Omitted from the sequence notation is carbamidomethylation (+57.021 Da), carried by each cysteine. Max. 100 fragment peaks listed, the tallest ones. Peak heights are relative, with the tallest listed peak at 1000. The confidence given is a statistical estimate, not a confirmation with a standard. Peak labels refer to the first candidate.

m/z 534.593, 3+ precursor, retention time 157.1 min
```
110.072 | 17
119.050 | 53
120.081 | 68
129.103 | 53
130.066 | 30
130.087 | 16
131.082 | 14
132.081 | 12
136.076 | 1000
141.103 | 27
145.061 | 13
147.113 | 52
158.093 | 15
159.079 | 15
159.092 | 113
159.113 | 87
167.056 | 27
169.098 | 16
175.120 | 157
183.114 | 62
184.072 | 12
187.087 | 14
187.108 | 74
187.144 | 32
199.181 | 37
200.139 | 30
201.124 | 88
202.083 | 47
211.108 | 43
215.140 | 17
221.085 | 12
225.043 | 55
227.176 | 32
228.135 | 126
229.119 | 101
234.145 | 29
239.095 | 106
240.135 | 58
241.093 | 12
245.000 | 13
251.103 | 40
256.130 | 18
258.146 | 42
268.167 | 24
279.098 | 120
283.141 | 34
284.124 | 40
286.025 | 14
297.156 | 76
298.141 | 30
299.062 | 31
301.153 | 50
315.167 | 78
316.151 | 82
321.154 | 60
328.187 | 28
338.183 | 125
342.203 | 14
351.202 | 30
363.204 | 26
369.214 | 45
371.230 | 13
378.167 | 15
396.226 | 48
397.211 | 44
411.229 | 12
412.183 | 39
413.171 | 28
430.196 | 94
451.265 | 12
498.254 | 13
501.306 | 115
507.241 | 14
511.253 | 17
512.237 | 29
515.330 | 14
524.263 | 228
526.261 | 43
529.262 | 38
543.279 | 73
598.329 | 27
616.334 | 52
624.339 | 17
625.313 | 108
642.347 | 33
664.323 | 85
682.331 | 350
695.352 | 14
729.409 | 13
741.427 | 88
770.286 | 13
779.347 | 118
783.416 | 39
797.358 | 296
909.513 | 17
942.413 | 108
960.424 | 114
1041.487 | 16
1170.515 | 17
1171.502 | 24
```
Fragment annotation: 175.120: y1, 338.183: y2, 524.263: y3, 625.313: y4, 682.331: y5, 797.358: y6, 960.424: y7, 228.135: b2, 315.167: b3, 543.279: b5, 642.347: b6, 158.093: y1-NH3, 321.154: y2-NH3, 507.241: y3-NH3, 664.323: y5-H2O, 779.347: y6-H2O, 942.413: y7-H2O, 1041.487: y8-H2O, 1170.515: y9-H2O, 1171.502: y9-NH3, 211.108: b2-NH3, 297.156: b3-H2O, 298.141: b3-NH3, 396.226: b4-H2O, 397.211: b4-NH3, 624.339: b6-H2O, 200.139: a2, 131.082: internal-GT-CO, 159.079: internal-GT, 159.113: internal-SV-CO, 169.098: internal-SV-H2O, 184.072: internal-NS-H2O, 187.108: internal-SV, 201.124: internal-VE-CO, 202.083: internal-NS, 229.119: internal-VE, 251.103: internal-YD-CO, 279.098: internal-YD, 283.141: internal-NSV-H2O, 301.153: internal-NSV, 316.151: internal-SVE, 328.187: internal-VEV, 378.167: internal-VYD, 430.196: internal-NSVE, 136.076: Y immonium, 159.092: W immonium
Top hit: INSVEVYDGTWYR (confident, 99%)
Modifications: none; Elemental formula: C73H104N18O23; Calculated mass: 1600.7522 Da; Species: Homo sapiens; Observed mass: 1600.757 Da; Order not shown by the fragments: I1-N2, V4-E5

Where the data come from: Source species: Homo sapiens. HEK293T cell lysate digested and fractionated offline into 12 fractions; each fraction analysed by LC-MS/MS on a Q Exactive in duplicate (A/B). Conditions of this sample: strain: HEK293T; material: cells; method: Q Exactive, data-dependent MS/MS. The peptides come from proteins digested with trypsin. Fragmentation technique: HCD.